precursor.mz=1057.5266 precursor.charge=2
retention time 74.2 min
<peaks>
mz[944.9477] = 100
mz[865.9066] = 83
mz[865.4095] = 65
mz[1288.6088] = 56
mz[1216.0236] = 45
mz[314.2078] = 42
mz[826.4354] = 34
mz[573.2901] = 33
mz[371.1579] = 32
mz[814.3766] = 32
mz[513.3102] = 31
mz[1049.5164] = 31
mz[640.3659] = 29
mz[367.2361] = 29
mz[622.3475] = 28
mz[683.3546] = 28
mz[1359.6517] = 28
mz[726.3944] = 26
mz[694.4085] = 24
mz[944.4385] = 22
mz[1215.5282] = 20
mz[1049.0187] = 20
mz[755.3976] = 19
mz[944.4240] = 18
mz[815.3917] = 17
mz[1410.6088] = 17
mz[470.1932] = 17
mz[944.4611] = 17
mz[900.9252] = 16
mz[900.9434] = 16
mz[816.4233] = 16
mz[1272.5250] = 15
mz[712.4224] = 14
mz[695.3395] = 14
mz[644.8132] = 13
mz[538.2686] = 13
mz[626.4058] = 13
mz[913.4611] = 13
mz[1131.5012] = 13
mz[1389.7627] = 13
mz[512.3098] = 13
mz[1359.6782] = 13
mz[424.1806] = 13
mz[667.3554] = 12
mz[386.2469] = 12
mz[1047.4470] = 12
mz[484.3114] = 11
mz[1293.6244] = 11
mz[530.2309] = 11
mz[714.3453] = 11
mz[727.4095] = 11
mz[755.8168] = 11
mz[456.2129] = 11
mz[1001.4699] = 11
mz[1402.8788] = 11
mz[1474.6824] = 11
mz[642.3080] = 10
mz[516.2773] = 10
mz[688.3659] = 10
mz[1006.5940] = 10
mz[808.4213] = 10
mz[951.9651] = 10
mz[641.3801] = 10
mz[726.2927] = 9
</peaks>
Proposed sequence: IISAPSADAPMFVMGVNHEK 90%
Chemical formula: C93H148N24O28S2; Calculated monoisotopic mass: 2113.0336 Da; Error: +2.4 ppm; Share of listed intensity explained: 47%; Backbone bonds with an ion: 9 of 19; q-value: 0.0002; Protein: Glyceraldehyde-3-phosphate dehydrogenase (GAPDH, P04406); Species: Homo sapiens; Cleavage: one end was not made by the enzyme
Assigned peaks: 314.21 is b3 | 367.24 is b4-H2O | 371.16 is int PSAD | 622.35 is b7-H2O | 640.37 is b7 | 644.81 is y11 2+ | 683.35 is y6 | 755.40 is b8 | 808.42 is b9-H2O | 814.38 is y7 | 826.44 is b9 | 865.41 is y16 2+ | 865.91 is y16 2+ M+1 | 900.93 is y17 2+ | 913.46 is y8 | 944.44 is y18 2+ | 1049.02 is precursor-NH3 2+ | 1049.52 is precursor-NH3 2+ M+1 | 1288.61 is y11 | 1359.65 is y12 | 1474.68 is y13

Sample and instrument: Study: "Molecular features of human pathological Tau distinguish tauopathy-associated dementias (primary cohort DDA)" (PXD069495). The specimen is from Homo sapiens. Digestion of the proteins employed trypsin. Instrument = timsTOF Pro.